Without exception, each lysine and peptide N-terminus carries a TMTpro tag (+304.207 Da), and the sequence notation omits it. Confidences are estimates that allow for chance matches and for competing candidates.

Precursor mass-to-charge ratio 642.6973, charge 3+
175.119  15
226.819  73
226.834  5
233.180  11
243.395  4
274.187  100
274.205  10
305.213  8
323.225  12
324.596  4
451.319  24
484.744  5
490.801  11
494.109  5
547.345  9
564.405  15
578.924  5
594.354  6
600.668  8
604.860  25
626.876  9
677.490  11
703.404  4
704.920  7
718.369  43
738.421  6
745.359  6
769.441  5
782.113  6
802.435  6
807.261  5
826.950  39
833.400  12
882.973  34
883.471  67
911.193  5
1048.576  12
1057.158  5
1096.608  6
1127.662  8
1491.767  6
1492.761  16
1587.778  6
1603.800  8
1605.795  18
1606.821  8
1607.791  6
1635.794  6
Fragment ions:
  175.119 y1
  274.187 y2
  305.213 tag ion
  490.801 b3 2+
  547.345 b4 2+
  604.860 b5 2+
  704.920 b7 2+
  718.369 y6
  769.441 b8 2+
  826.950 b9 2+
  833.400 y7
Sequence: NEKLN[+0.9840]SLEDVR (prob. 0.99)
Elemental formula: C70[13C]14H142N18[15N]4O28
Monoisotopic mass: 1925.0715 Da
Intensity explained: 38%
Cleavages seen: 7 of 10
Precursor neutral mass: 1925.070 Da

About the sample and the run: Protein cleavage by trypsin. Tandem mass spectra were obtained on Orbitrap Fusion Lumos.